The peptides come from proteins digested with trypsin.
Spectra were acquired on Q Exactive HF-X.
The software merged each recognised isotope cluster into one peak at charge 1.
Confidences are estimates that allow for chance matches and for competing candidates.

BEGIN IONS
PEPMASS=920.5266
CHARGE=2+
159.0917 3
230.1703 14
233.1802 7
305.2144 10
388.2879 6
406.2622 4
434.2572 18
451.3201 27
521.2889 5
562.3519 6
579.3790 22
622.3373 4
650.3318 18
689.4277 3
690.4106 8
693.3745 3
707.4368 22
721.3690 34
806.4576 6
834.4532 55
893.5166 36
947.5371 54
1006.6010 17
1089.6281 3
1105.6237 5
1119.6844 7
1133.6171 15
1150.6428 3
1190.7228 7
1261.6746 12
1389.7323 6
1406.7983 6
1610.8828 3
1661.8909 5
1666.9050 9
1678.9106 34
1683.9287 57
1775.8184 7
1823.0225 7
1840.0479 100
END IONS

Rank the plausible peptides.
(+304.21)-ESEALLWQQK(+304.21) (99%)

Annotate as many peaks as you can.
1840.05,p
834.45,b5
947.54,b6
893.52,y4
721.37,b4
451.32,y1
579.38,y2
707.44,y3
650.33,b3
434.26,b1
1006.60,y5
1133.62,b7
1261.67,b8
305.21,whole tag
690.41,y3-NH3
1119.68,y6
1190.72,y7
806.46,a5
1406.80,y9
1389.73,b9
562.35,y2-NH3
1105.62,a7
521.29,b2
622.34,a3
406.26,a1
689.43,y3-H2O
693.37,a4
159.09,imm. W